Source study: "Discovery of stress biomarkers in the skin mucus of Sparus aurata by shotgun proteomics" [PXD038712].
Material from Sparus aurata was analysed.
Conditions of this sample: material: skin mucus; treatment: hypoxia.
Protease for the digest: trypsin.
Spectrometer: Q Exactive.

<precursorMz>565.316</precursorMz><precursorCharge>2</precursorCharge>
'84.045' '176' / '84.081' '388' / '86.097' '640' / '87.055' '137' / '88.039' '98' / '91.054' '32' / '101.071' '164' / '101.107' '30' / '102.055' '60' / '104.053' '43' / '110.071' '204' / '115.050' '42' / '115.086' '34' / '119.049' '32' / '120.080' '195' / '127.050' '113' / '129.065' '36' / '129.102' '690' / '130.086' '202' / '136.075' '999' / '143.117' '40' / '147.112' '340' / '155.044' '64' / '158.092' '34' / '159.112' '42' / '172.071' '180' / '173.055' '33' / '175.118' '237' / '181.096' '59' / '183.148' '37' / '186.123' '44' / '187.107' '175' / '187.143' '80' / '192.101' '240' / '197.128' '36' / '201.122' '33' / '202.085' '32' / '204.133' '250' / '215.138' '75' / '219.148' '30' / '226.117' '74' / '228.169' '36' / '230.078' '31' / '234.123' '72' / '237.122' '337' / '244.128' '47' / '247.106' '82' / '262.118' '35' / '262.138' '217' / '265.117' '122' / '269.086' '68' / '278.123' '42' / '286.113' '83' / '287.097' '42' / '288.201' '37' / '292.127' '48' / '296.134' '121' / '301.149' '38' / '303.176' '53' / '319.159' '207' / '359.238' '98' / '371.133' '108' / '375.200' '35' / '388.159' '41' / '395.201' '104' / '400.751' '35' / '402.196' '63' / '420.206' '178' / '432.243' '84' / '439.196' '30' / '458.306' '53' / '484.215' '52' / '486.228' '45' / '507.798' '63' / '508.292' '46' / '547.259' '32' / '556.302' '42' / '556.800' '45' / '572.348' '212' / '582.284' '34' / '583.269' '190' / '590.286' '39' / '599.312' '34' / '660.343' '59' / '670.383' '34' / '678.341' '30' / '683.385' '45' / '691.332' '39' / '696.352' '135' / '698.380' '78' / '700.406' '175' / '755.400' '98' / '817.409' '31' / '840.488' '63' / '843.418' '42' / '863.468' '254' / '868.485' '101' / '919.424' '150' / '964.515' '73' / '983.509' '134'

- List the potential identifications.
  DVDRIVGLDK
Conf.: 99%

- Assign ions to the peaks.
  y1 147.112
y2 262.138
y4 432.243
y7 2+ 400.751
y9 2+ 507.798
b4 486.228
b5 599.312
b6 698.380
b7 755.400
b8 868.485
b9 983.509
y1-H2O 129.102
y1-NH3 130.086
y2-H2O 244.128
b5-NH3 582.284
a1 88.039
a2 187.107
a6 670.383
a8 840.488
p-H2O 2+ 556.302
p-NH3 2+ 556.800
imm(K-NH3) 84.081
imm(L/I) 86.097
imm(K) 101.107

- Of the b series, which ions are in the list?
  b4, b5, b6, b7, b8 and b9.

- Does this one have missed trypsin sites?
  Cleavage did not occur after R4; the total is 1.

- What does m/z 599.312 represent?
  Identity of m/z 599.312: b5 - the first 5 residues (DVDRI), charge 1+.